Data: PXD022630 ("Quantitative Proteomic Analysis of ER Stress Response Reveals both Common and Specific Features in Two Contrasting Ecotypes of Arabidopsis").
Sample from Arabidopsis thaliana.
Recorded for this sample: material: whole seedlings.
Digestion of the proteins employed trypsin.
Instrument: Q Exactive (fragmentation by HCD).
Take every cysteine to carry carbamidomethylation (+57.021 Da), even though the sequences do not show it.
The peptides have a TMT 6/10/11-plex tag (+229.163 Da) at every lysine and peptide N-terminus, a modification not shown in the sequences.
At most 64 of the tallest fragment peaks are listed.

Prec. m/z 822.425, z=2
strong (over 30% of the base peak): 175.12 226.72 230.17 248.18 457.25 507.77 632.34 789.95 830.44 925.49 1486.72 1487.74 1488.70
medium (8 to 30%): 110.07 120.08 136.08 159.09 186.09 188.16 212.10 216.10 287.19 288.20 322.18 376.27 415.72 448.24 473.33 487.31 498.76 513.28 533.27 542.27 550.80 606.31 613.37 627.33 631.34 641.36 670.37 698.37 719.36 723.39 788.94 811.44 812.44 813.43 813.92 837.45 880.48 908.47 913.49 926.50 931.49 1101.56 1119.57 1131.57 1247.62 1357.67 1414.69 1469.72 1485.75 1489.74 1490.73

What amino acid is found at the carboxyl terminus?
Arginine (R)

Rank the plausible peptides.
GPENAINPNWFR
Posterior probability: 0.99

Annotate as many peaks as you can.
120.08 Imm-F, 159.09 Imm-W, 175.12 y1, 230.17 tag ion, 287.19 b1, 322.18 y2, 513.28 b3, 627.33 b4, 670.37 a5, 698.37 b5, 719.36 y5, 811.44 b6, 813.43 precursor-H2O 2+, 813.92 precursor-NH3 2+, 908.47 b7-NH3, 925.49 b7, 926.50 b7 isotope, 1119.57 b9-NH3, 1131.57 y9, 1357.67 y11, 1469.72 b11

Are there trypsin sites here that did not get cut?
No missed cleavages.

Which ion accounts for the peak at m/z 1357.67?
The ion y11 accounts for m/z 1357.67: the last 11 residues (PENAINPNWFR), charge 1+.

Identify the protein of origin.
Fumarylacetoacetase (FAH, Q8RW90), residues 148 to 159; the same sequence is also encoded elsewhere (other genes: 4).

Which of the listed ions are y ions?
y1, y2, y5, y9 and y11.